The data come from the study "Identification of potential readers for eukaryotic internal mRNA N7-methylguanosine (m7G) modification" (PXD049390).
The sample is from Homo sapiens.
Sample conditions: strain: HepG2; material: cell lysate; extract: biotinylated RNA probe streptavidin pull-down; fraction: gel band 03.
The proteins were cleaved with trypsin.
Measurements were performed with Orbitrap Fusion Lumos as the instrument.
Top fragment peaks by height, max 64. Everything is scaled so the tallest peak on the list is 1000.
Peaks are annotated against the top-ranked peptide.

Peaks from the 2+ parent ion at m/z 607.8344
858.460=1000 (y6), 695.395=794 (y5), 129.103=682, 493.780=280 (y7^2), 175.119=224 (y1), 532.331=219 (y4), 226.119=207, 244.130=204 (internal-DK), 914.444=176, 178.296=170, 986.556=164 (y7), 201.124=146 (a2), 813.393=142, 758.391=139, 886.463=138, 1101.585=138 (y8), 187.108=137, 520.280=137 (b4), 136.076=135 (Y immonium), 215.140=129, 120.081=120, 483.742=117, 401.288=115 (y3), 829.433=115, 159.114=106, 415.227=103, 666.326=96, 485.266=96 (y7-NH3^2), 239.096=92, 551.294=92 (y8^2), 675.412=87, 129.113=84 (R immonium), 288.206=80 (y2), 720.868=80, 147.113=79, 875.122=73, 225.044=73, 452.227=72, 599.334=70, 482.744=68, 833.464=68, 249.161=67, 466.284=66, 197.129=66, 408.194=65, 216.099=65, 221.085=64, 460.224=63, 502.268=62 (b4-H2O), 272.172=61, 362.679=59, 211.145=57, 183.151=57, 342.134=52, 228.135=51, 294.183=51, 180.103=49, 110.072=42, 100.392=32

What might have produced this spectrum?
LDKYYMLIR
Probability: 99%

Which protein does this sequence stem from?
Ribosomal RNA processing protein 1 homolog B (RRP1B, Q14684), residues 114 to 122.